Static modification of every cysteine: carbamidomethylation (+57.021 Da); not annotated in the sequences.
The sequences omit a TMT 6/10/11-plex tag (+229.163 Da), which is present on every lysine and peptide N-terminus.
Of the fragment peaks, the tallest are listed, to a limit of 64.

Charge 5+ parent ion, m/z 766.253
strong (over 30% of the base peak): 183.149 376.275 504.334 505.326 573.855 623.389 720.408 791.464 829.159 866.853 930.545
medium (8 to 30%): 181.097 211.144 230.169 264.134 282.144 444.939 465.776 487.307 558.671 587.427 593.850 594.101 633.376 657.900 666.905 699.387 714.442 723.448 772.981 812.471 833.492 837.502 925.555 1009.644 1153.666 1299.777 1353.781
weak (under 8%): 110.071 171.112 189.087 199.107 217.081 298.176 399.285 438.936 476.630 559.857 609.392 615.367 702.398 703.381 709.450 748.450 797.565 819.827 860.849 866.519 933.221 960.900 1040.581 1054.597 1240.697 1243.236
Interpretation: KPLPDHVSIVEPKDEILPTTPISEQK
Confidence: firm, 99%
Monoisotopic mass: 3826.2267 Da; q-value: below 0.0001; Measured neutral mass: 3826.229 Da
Annotated peaks: imm(H) 110.071 | internal-PT-28 171.112 | internal-PT-18 181.097 | internal-PL-28 183.149 | internal-SE-28 189.087 | internal-PT 199.107 | internal-PL 211.144 | internal-SE 217.081 | cleaved tag 230.169 | internal-PIS 298.176 | y1 376.275 | b3^2 399.285 | b8^3 444.939 | y6^2 465.776 | y2-17 487.307 | y2 504.334 | b5^2 505.326 | b11^3 558.671 | b6^2 573.855 | b1 587.427 | y3-18 615.367 | b7^2 623.389 | y3 633.376 | b8-18^2 657.900 | b8^2 666.905 | internal-EPKD 699.387 | y4-18 702.398 | y4-17 703.381 | b9-18^2 714.442 | y4 720.408 | b9^2 723.448 | b14^3 748.450 | b10^2 772.981 | b15^3 791.464 | b3 797.565 | internal-PKDEI 812.471 | b16^3 829.159 | y5 833.492 | b11^2 837.502 | b17^3 866.853 | internal-PKDEIL 925.555 | y6 930.545 | b5 1009.644 | b16^2 1243.236 | b17^2 1299.777

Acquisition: organism=Mus musculus. Experimental condition: strain: C57BL/6N; sex: male and female mixed in TMT set. Cleaved with trypsin. Instrument = Orbitrap Exploris 240; fragmentation = HCD.